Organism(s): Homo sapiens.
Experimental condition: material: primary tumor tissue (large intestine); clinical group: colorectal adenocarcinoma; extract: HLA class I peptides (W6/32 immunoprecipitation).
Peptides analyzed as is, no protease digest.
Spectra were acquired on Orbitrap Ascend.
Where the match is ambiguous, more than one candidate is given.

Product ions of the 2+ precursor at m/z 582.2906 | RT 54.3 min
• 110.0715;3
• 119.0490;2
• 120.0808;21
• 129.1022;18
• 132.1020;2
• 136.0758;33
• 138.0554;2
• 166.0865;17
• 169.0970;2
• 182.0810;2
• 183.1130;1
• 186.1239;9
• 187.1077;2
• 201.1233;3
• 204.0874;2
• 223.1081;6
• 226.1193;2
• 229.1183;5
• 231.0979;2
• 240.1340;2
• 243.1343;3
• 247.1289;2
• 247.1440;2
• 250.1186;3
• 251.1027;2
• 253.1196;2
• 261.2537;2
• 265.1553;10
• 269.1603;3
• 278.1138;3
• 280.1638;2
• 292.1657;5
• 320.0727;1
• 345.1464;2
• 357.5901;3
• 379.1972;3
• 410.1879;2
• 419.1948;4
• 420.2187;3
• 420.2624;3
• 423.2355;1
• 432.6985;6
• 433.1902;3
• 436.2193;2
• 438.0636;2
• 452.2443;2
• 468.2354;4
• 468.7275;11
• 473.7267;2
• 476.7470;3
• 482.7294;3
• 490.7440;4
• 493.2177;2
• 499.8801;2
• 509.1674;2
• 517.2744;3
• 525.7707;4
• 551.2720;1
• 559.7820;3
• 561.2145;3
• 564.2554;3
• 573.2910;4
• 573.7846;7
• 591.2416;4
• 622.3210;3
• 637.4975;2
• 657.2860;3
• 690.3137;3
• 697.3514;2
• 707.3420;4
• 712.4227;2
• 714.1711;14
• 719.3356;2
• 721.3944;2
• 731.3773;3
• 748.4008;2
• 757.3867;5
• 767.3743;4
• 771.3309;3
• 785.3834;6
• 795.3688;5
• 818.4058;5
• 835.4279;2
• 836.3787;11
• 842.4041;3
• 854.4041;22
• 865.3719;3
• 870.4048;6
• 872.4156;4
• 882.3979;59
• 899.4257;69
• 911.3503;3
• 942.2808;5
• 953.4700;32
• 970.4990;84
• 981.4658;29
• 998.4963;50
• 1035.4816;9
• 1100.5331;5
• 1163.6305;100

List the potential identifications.
KYKDSYNVF - 0.99

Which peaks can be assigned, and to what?
imm. F = 120.0808 | imm. Y = 136.0758 | y1 = 166.0865 | internal SY-CO = 223.1081 | y2-H2O = 247.1440 | internal YN-CO = 250.1186 | internal SY = 251.1027 | y2 = 265.1553 | internal YN = 278.1138 | b2 = 292.1657 | y3 = 379.1972 | b3 = 420.2624 | b8-H2O 2+ = 490.7440 | b4-H2O = 517.2744 | precursor-H2O 2+ = 573.2910 | b5 = 622.3210 | a6 = 757.3867 | b6-H2O = 767.3743 | b6 = 785.3834 | y7-H2O = 854.4041 | y7 = 872.4156 | b7-NH3 = 882.3979 | b7 = 899.4257 | a8 = 970.4990 | b8-NH3 = 981.4658 | b8 = 998.4963 | y8 = 1035.4816

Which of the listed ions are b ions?
b2, b3, b5, b6, b7 and b8.

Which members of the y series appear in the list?
y1, y2, y3, y7 and y8.

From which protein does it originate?
Leukocyte-associated immunoglobulin-like receptor 2 (LAIR2, Q6ISS4), residues 67 to 75.

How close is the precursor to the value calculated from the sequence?
Since the calculated m/z is 582.2902, the error works out to +0.7 ppm.